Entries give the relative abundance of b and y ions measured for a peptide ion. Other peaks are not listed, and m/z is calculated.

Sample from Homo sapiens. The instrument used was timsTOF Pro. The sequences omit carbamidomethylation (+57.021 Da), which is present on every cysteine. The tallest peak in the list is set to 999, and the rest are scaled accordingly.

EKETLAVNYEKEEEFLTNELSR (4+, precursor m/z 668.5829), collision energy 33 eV
(375.235,331) [y3];
(387.187,338) [b3];
(488.235,753) [b4];
(490.264,711) [y8^2+];
(504.278,577) [y4];
(601.319,366) [b5];
(618.321,338) [y5];
(619.307,528) [y10^2+];
(672.356,718) [b6];
(719.368,760) [y6];
(771.425,401) [b7];
(832.452,598) [y7];
(846.902,999) [b14^2+];
(885.468,415) [b8];
(920.436,605) [b15^2+];
(1048.531,471) [b9]

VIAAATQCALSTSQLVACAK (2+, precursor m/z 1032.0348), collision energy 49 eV
(213.160,732) [b2];
(284.197,959) [b3];
(355.234,999) [b4];
(378.181,781) [y3];
(426.271,742) [b5];
(449.218,564) [y4];
(527.319,366) [b6];
(548.286,643) [y5];
(655.377,682) [b7];
(815.408,682) [b8];
(876.461,237) [y8];
(886.445,228) [b9];
(1064.541,583) [y10];
(1177.625,425) [y11];
(1248.662,959) [y12];
(1402.699,781) [b14];
(1408.692,485) [y13];
(1637.799,692) [y15]

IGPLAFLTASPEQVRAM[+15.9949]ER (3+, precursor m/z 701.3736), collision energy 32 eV
(304.162,890) [y2];
(517.756,907) [y8^2+];
(566.282,856) [y9^2+];
(695.841,604) [y12^2+];
(712.439,739) [b7];
(826.462,453) [b16^2+];
(899.980,882) [b17^2+];
(964.501,999) [b18^2+]

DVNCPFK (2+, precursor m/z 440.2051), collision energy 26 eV
(294.181,780) [y2];
(329.146,920) [b3];
(391.234,999) [y3];
(551.265,859) [y4];
(665.308,789) [y5]

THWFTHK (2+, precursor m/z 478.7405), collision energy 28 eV
(239.114,387) [b2];
(284.172,456) [y2];
(385.219,378) [y3];
(425.193,452) [b3];
(532.288,421) [y4];
(572.262,365) [b4];
(673.309,374) [b5];
(718.367,999) [y5];
(810.368,248) [b6];
(855.426,230) [y6]

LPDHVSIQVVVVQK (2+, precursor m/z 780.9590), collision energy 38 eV
(326.171,652) [b3];
(374.240,635) [y3];
(463.230,474) [b4];
(473.308,770) [y4];
(562.298,525) [b5];
(572.377,737) [y5];
(649.330,372) [b6];
(762.414,999) [b7];
(799.504,643) [y7];
(890.473,195) [b8];
(912.588,212) [y8];
(999.620,719) [y9];
(1088.610,999) [b10];
(1098.688,212) [y10];
(1187.678,491) [b11];
(1286.747,483) [b12];
(1350.774,762) [y12];
(1414.805,610) [b13]

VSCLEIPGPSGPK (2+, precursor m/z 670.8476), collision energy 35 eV
(485.272,602) [y5];
(542.293,354) [y6];
(639.346,999) [y7];
(752.430,527) [y8];
(881.473,627) [y9];
(994.557,583) [y10]